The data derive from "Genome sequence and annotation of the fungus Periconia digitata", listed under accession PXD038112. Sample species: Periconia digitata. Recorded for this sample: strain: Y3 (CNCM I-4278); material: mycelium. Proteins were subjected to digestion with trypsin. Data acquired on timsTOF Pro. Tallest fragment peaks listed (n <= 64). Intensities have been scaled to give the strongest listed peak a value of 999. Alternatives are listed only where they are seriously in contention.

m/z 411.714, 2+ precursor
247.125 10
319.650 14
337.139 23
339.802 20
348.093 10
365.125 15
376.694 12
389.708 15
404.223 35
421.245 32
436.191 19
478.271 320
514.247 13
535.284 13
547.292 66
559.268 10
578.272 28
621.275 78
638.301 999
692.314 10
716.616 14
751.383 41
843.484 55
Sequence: ALC(+57.02)GFVR
Probability: 95%
Modified residues: carbamidomethylation on C3 | Formula: C36H59N11O9S | Calculated mass: 821.4218 Da | Share of listed intensity explained: 80% | Bond coverage: 3 of 6 | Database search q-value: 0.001 | Protein match: 40S ribosomal protein S21 (PDIGIT_LOCUS8004, A0A9W4UFA6) | Organism: Periconia digitata | Measured neutral mass: 821.413 Da | Cleavage: one end was not made by the enzyme | Residues whose order the peaks leave open: G4-R7
Fragment ions:
365.125 internal-C(+57.02)GF
404.223 y3-NH3
478.271 y4
621.275 y5-NH3
638.301 y5
751.383 y6